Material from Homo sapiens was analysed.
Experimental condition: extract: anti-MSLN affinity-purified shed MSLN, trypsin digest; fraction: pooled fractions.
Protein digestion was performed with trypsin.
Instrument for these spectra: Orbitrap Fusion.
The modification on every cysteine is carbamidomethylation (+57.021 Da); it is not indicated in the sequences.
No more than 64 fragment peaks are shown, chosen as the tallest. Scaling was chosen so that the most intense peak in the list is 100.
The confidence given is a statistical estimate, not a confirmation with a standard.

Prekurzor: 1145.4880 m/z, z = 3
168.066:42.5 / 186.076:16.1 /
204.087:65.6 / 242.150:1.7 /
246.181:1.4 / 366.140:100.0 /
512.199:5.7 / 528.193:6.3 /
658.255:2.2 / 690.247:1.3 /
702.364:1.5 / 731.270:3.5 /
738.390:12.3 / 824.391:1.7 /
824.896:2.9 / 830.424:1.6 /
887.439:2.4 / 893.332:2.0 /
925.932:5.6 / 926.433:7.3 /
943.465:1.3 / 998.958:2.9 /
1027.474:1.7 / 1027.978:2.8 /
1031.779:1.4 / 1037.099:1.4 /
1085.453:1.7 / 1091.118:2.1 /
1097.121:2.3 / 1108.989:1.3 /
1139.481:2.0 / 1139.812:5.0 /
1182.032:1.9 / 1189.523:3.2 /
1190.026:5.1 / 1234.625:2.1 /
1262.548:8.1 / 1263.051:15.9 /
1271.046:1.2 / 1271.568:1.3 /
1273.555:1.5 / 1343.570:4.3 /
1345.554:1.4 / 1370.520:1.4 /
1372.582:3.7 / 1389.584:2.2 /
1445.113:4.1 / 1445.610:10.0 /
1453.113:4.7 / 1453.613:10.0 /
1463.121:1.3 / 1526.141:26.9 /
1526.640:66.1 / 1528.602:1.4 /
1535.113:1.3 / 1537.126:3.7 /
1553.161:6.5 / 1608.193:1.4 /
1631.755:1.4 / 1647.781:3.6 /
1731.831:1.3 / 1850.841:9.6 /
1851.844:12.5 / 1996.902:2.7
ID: not identified